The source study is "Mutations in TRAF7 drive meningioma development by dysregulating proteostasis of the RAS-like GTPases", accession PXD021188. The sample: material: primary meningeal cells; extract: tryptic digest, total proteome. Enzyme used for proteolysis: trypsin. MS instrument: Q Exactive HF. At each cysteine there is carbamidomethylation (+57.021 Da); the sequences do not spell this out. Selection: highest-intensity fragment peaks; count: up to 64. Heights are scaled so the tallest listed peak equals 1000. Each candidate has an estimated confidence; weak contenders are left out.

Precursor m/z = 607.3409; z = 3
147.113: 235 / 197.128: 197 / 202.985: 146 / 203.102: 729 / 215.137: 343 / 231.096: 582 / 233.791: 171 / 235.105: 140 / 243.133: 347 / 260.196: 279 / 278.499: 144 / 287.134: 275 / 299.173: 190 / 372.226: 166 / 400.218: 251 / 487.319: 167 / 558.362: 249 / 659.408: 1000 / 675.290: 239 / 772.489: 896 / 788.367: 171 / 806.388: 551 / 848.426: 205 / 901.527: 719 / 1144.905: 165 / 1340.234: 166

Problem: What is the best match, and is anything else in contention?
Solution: TELDSFLIEITANILK - 99%

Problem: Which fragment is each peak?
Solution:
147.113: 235 y1 / 197.128: 197 IT-18 internal / 202.985: 146 ? / 203.102: 729 a2 / 215.137: 343 IT internal / 231.096: 582 b2 / 233.791: 171 ? / 235.105: 140 SF internal / 243.133: 347 EL internal / 260.196: 279 y2 / 278.499: 144 ? / 287.134: 275 TAN internal / 299.173: 190 ? / 372.226: 166 ? / 400.218: 251 ITAN internal / 487.319: 167 y4 / 558.362: 249 y5 / 659.408: 1000 y6 / 675.290: 239 b6-18 / 772.489: 896 y7 / 788.367: 171 ? / 806.388: 551 b7 / 848.426: 205 ? / 901.527: 719 y8 / 1144.905: 165 ? / 1340.234: 166 ?

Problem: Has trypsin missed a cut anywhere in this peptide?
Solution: No missed sites.

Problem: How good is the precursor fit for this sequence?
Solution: Using the theoretical m/z of 607.3399, one obtains an error of +1.6 ppm.